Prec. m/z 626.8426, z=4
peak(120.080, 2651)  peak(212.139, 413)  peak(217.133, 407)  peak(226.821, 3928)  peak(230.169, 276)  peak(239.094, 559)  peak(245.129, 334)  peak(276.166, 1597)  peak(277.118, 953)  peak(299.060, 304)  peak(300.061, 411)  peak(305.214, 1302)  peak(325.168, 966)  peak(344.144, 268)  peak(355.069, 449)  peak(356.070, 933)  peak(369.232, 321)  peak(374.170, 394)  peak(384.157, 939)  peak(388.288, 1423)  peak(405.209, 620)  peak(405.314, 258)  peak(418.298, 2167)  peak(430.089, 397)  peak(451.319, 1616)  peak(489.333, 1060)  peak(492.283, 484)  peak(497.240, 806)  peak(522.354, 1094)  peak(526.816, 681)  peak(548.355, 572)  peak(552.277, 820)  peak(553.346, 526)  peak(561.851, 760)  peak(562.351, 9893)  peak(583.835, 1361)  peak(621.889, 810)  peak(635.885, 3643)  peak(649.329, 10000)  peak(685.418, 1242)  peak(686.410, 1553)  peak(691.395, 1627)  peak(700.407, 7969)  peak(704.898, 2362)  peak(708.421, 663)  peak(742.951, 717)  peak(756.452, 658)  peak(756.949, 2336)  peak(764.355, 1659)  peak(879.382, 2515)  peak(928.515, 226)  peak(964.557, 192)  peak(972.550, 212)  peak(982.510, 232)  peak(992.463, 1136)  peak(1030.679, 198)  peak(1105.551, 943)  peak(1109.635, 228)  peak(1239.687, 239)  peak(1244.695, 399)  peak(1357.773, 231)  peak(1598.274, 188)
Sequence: (tmtpro)-IASDK(tmtpro)FELIDDPFETR
Chance of being right: 0.65
Not ruled out: (tmtpro)-IASDK(tmtpro)FELLDDPFETR, 0.35
Measured neutral mass: 2503.341 Da
What each peak is (best match): 649.329 -> y5, 562.351 -> b5++, 700.407 -> b7++, 635.885 -> b6++, 120.080 -> Imm-F, 879.382 -> y7, 756.949 -> b8++, 418.298 -> b1, 764.355 -> y6, 691.395 -> b4, 276.166 -> y2, 305.214 -> whole tag, 992.463 -> y8, 489.333 -> b2, 325.168 -> y5++, 277.118 -> internal FE, 1105.551 -> y9, 552.277 -> y4, 405.209 -> y3, 553.346 -> b5-H2O++, 217.133 -> internal PF-CO, 374.170 -> y6-NH3++, 245.129 -> internal PF, 344.144 -> internal IDD, 928.515 -> b11++

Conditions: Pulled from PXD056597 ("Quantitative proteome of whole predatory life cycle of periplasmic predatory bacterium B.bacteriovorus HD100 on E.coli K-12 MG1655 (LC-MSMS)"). The material is from Bdellovibrio bacteriovorus HD100. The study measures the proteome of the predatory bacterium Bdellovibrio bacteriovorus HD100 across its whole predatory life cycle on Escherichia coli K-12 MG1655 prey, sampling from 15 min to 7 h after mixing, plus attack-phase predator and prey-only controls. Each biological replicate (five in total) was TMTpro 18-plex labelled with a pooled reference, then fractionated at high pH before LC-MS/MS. Sample conditions: strain: HD100 and K-12 MG1655; material: cell pellet; genotype: wild type; medium: Ca/HEPES buffer. The protease used was trypsin. Spectra were acquired on Orbitrap Fusion Lumos.